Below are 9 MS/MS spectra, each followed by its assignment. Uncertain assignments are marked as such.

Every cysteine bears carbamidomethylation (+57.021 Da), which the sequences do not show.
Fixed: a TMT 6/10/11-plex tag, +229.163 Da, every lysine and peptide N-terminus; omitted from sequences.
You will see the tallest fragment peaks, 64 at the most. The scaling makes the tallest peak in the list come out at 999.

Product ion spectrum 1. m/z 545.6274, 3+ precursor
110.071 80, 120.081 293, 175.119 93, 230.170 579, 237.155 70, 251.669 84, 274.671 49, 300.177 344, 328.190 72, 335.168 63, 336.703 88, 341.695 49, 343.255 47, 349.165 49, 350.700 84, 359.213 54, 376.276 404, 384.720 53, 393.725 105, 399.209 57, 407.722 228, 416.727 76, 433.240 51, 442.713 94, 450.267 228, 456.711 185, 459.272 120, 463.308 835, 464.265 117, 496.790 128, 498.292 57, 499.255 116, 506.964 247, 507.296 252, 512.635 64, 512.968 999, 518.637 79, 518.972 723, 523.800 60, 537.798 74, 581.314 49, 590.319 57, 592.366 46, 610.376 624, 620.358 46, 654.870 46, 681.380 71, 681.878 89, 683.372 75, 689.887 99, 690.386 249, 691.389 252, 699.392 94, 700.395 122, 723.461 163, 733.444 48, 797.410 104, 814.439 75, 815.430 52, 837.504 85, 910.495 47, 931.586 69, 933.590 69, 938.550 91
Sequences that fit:
1) SRGS(+79.97)TNLFSK (moderate, 75%)
2) S(+79.97)RGSTNLFSK (very weak, 25%)
Localization is not certain.
Ions assigned, taking the likeliest candidate: imm F (120.081); cleaved tag (230.170); b2++ (237.155); b4-H3PO4++ (300.177); b4++ (349.165); b5-H3PO4++ (350.700); y1+ (376.276); b6-H3PO4++ (407.722); b6++ (456.711); y2+ (463.308); b7-H3PO4++ (464.265); precursor-H3PO4+++ (512.968); b8-H3PO4++ (537.798); b9-H3PO4++ (581.314); y3-H2O+ (592.366); y3+ (610.376); b5-H3PO4+ (700.395); y4+ (723.461); b6-H3PO4+ (814.439); y5+ (837.504); y6+ (938.550)

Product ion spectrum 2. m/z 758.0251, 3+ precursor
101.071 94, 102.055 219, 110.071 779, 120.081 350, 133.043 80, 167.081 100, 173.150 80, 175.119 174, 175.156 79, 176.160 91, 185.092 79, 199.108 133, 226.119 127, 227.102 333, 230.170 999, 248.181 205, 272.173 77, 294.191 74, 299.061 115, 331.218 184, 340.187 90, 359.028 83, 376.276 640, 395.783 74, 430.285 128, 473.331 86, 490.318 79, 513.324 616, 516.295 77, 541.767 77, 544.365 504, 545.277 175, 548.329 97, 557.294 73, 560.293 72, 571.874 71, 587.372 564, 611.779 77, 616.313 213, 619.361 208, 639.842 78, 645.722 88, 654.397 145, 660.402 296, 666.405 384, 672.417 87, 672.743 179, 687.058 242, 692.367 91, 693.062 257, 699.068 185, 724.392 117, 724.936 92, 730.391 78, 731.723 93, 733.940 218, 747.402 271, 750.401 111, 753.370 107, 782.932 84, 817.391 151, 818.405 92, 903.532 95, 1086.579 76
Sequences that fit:
1) SETSS(+79.97)NPSSPEICPNK (very weak, 35%)
2) SETS(+79.97)SNPSSPEICPNK (very weak, 25%)
3) SET(+79.97)SSNPSSPEICPNK (very weak, 15%)
4) SETSSNPSS(+79.97)PEICPNK (very weak, 10%)
5) another sequence or form (very weak, 15%)
Localization is not certain.
Ions assigned, taking the likeliest candidate: imm E (102.055); imm C(cam) (133.043); cleaved tag (230.170); y3++ (294.191); y1+ (376.276); y2+ (490.318); y3+ (587.372); b4-H2O+ (616.313); y4+ (747.402); b6-H3PO4+ (817.391); y7+ (1086.579)

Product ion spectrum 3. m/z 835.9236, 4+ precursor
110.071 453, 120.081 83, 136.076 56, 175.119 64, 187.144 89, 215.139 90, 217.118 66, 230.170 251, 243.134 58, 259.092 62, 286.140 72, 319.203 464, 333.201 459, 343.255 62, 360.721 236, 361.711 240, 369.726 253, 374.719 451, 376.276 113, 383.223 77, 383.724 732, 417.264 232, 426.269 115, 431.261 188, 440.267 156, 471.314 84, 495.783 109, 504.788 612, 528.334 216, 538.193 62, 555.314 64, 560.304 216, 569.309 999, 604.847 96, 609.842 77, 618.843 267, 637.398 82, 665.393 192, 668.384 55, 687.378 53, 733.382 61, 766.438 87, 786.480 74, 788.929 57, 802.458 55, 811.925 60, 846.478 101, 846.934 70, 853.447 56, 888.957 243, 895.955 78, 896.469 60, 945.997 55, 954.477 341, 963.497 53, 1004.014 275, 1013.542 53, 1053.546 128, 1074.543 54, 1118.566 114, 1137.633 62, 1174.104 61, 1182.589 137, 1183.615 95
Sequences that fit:
1) LQGHTLEEVVMAEEEKDIHRPGS(+79.97)PT (very strong, 99%)
Ions assigned: imm H (110.071); internal TL-CO (187.144); internal TL (215.139); y2+ (217.118); cleaved tag (230.170); internal LE (243.134); internal EE (259.092); y3-H3PO4+ (286.140); b4++ (333.201); b1+ (343.255); b5-H2O++ (374.719); b5++ (383.724); b6-H2O++ (431.261); b6++ (440.267); b2+ (471.314); b7-H2O++ (495.783); b7++ (504.788); b3+ (528.334); y5+ (538.193); b8-H2O++ (560.304); b8++ (569.309); b9-H2O++ (609.842); b9++ (618.843); a4+ (637.398); b4+ (665.393); b10++ (668.384); y7-H3PO4+ (733.382); b5+ (766.438); y13-H3PO4++ (853.447); y14-H3PO4++ (888.957); y16-H3PO4++ (1004.014); y17-H3PO4++ (1053.546); b24+++ (1074.543); y19-H3PO4++ (1182.589)

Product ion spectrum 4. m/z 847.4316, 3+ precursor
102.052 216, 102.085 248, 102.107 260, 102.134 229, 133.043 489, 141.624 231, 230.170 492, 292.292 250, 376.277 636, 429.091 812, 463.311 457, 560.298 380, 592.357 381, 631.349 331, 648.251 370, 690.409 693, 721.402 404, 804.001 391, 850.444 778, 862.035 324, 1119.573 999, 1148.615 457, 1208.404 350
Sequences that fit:
1) FELACLANLCPETAEESK (strong, 90%)
Ions assigned: imm C(cam) (133.043); y1+ (376.277); y2+ (463.311); y8++ (560.298); y3+ (592.357); b4+ (690.409); y4+ (721.402); b5+ (850.444); y8+ (1119.573); b8+ (1148.615)

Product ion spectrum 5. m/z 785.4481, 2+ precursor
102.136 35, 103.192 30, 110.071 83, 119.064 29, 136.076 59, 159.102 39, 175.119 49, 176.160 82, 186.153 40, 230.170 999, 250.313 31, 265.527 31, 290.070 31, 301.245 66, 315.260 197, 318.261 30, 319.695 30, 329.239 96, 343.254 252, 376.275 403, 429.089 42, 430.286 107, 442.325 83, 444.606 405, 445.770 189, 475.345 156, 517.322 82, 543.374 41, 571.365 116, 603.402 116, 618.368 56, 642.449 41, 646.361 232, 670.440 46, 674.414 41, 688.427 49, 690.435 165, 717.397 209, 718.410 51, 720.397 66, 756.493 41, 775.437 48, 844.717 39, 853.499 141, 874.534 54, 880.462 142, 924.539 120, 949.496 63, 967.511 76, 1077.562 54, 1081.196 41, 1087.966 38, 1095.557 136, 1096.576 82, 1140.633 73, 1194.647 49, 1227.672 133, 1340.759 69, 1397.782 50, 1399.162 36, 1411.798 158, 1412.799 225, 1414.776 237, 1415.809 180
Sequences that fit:
1) LSSEAYSQVK (very strong, 99%)
Ions assigned: imm Y (136.076); cleaved tag (230.170); a1+ (315.260); b1+ (343.254); y1+ (376.275); b2+ (430.286); y2+ (475.345); b3+ (517.322); y3+ (603.402); a4+ (618.368); b4+ (646.361); y4+ (690.435); b5+ (717.397); y5+ (853.499); b6+ (880.462); y6+ (924.539); b7-H2O+ (949.496); b8+ (1095.557)

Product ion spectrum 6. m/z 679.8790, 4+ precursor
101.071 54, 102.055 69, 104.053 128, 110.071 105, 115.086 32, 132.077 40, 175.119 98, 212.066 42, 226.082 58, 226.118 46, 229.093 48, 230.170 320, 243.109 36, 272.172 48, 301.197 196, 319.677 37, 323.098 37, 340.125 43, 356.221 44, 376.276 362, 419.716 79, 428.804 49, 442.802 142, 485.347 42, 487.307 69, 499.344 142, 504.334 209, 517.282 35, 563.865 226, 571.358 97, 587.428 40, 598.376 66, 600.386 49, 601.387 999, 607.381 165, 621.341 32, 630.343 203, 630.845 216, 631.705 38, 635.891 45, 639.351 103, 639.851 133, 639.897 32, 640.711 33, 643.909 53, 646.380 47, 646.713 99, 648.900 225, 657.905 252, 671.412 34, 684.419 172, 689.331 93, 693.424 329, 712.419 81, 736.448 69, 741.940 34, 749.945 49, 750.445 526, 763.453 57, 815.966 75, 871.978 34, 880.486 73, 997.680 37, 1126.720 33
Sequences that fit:
1) KSPLIESTANMENNQPQK (very strong, 99%)
Ions assigned: imm Q (101.071); imm E (102.055); imm M (104.053); internal QP (226.118); internal NN (229.093); cleaved tag (230.170); internal NQ (243.109); y3++ (301.197); internal LIE (356.221); y1+ (376.276); b4++ (442.802); y2-NH3+ (487.307); b5++ (499.344); y2+ (504.334); b6++ (563.865); b1+ (587.428); b7-H2O++ (598.376); y3+ (601.387); b7++ (607.381); b8-H2O++ (648.900); b8++ (657.905); b9-H2O++ (684.419); b9++ (693.424); y4-NH3+ (712.419); b10++ (750.445); b11++ (815.966); b12-NH3++ (871.978); b12++ (880.486); b5+ (997.680); b6+ (1126.720)

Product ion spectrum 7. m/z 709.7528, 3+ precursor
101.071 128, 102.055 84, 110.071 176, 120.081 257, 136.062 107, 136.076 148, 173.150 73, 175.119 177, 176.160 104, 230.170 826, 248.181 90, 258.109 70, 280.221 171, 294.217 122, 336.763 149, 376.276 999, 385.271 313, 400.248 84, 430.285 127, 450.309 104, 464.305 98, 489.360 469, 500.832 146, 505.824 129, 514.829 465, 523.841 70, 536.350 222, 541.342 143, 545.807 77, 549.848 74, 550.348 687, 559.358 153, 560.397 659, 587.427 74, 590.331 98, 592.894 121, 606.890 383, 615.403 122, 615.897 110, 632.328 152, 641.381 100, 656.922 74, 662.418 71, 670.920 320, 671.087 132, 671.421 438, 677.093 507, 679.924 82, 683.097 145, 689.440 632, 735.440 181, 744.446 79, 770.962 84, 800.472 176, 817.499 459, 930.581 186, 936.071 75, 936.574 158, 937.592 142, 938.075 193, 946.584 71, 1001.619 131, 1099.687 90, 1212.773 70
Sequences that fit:
1) KIS(+79.97)GTTALQEALK (strong, 95%)
Ions assigned: imm Q (101.071); imm E (102.055); cleaved tag (230.170); internal QE (258.109); b1++ (294.217); y1+ (376.276); b3-H3PO4++ (385.271); y5-H2O++ (400.248); b5-H3PO4++ (464.305); y2+ (489.360); b6-H3PO4++ (514.829); b7-H3PO4++ (550.348); y3+ (560.397); b1+ (587.427); b7-H2O++ (590.331); b8-H3PO4++ (606.890); b9-H3PO4++ (670.920); b9-H3PO4++ M+1 (671.421); precursor-H3PO4+++ (677.093); y4+ (689.440); b10-H3PO4++ (735.440); b11-H3PO4++ (770.962); y5-NH3+ (800.472); y5+ (817.499); y6+ (930.581); y7+ (1001.619); b7-H3PO4+ (1099.687); b8-H3PO4+ (1212.773)

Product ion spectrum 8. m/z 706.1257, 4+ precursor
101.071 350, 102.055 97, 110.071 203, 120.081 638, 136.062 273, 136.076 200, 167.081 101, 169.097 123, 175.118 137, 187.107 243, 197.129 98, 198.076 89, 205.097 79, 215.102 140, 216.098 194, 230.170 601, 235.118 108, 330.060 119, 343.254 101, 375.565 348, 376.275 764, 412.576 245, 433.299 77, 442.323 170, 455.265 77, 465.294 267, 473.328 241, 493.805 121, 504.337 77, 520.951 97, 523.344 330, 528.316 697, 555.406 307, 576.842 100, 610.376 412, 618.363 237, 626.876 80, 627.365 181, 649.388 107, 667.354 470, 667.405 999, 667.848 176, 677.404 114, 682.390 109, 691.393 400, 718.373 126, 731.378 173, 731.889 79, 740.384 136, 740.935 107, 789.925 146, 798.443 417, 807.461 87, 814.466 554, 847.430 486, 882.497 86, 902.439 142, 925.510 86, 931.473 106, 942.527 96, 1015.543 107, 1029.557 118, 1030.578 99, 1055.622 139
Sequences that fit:
1) KLGGDGS(+79.97)PTQVDVSQFGSFK (very strong, 99%)
Ions assigned: imm Q (101.071); imm F (120.081); internal VS-H2O (169.097); internal VS (187.107); internal FG (205.097); internal VD (215.102); internal SQ (216.098); cleaved tag (230.170); y1+ (376.275); b5++ (465.294); b6++ (493.805); y2+ (523.344); b7-H3PO4++ (528.316); b8-H3PO4++ (576.842); y3+ (610.376); b9-H3PO4++ (627.365); y4-H2O+ (649.388); b9-H2O++ (667.354); b9-NH3++ (667.848); b10-H3PO4++ (691.393); b10-H2O++ (731.378); b10++ (740.384); b11-H3PO4++ (740.935); b11++ (789.925); b12-H3PO4++ (798.443); y5+ (814.466); b12++ (847.430); b14-H2O++ (931.473); y6+ (942.527); y7+ (1029.557); b7-H3PO4+ (1055.622)

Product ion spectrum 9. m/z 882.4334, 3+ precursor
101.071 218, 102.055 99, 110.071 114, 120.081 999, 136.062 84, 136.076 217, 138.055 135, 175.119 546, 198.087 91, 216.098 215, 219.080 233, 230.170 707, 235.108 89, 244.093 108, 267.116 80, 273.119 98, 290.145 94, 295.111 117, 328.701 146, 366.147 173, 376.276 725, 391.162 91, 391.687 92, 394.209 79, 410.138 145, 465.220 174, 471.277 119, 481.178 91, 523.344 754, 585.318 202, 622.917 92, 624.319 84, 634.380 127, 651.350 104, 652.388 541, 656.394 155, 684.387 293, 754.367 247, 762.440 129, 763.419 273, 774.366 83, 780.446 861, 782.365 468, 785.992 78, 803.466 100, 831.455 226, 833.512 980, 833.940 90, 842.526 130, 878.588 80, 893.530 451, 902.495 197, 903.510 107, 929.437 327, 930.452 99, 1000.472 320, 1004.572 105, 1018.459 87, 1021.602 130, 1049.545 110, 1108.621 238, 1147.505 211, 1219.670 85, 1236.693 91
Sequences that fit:
1) ATS(+79.97)NVFAM(+15.99)FDQSQIQEFK (moderate, 80%)
2) AT(+79.97)SNVFAM(+15.99)FDQSQIQEFK (very weak, 20%)
Localization is not certain.
Ions assigned, taking the likeliest candidate: imm Q (101.071); imm E (102.055); imm F (120.081); internal QS-H2O (198.087); internal QS (216.098); internal AM(+15.99) (219.080); cleaved tag (230.170); internal DQ (244.093); internal M(+15.99)F-CO (267.116); internal M(+15.99)F (295.111); internal FAM(+15.99) (366.147); y1+ (376.276); internal FDQ (391.162); internal M(+15.99)FD (410.138); internal VFAM(+15.99) (465.220); b3-H3PO4+ (471.277); internal AM(+15.99)FD (481.178); y2+ (523.344); b4-H3PO4+ (585.318); y3-H2O+ (634.380); y3+ (652.388); b5-H3PO4+ (684.387); a5+ (754.367); y4-H2O+ (762.440); y4-NH3+ (763.419); y4+ (780.446); b5+ (782.365); b6-H3PO4+ (831.455); y5+ (893.530); b7-H3PO4+ (902.495); b6+ (929.437); b7+ (1000.472); y7+ (1108.621); b8+ (1147.505)

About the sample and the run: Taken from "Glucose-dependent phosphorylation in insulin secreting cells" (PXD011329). Derived from Rattus norvegicus. The sample was digested using trypsin. What were the spectra measured on? LTQ Orbitrap Elite.